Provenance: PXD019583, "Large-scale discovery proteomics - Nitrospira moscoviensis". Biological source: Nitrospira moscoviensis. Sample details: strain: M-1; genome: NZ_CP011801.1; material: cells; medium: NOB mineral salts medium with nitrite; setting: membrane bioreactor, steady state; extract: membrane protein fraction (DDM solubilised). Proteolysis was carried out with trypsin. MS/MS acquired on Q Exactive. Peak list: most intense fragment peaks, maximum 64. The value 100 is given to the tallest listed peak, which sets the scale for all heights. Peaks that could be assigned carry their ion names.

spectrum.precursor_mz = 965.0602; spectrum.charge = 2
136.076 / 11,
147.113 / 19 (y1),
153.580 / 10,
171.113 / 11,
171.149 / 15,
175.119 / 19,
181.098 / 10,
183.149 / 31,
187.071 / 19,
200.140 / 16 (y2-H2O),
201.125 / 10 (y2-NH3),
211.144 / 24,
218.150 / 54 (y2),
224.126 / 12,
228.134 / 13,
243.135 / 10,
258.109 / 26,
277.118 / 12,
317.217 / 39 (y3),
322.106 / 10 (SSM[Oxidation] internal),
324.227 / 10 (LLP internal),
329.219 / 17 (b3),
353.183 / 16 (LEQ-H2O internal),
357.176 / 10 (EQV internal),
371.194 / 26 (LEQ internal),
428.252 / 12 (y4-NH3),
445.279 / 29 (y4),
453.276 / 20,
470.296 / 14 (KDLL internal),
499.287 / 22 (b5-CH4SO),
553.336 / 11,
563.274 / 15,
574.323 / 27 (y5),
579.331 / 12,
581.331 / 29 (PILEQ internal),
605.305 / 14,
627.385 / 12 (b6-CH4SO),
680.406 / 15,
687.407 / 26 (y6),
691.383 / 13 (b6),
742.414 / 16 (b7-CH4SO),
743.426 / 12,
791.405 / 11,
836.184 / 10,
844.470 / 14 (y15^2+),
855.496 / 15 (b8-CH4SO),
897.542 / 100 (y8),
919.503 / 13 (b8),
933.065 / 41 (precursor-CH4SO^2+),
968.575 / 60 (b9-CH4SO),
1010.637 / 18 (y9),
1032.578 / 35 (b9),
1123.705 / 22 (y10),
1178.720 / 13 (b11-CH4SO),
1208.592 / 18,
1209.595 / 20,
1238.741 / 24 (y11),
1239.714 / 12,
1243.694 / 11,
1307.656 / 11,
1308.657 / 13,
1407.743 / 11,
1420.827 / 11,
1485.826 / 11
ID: KISSM[Oxidation]KDLLPILEQVAK
Est. probability: 99%
Chemical formula: C86H153N21O26S; Intensity explained: 63%; Bond coverage: 12 of 16; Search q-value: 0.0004; Taxon: Nitrospira moscoviensis; Measured neutral mass: 1928.106 Da